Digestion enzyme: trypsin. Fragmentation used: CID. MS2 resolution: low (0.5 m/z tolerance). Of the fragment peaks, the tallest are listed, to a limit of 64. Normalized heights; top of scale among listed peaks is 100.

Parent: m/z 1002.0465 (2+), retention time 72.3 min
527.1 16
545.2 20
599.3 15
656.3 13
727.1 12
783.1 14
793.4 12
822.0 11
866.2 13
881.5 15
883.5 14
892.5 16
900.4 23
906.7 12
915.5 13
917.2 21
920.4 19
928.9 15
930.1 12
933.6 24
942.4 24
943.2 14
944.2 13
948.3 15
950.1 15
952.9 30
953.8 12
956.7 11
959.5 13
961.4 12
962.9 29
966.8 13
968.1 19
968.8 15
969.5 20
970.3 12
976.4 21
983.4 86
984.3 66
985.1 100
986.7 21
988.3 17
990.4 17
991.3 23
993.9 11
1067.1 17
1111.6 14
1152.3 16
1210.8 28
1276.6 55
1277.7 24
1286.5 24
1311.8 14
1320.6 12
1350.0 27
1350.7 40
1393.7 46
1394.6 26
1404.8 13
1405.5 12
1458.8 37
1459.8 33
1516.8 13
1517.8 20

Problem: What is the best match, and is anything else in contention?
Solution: VETGVIKPGMVVTFGPTGLT (near certain)

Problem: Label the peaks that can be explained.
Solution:
* 545.2 = y6
* 599.3 = b6
* 793.4 = y8
* 881.5 = b9
* 892.5 = y9
* 991.3 = y10
* 1111.6 = b11
* 1210.8 = b12
* 1276.6 = y13
* 1277.7 = y13 iso1
* 1311.8 = b13
* 1404.8 = y14
* 1458.8 = b14
* 1459.8 = b14 iso1
* 1517.8 = y15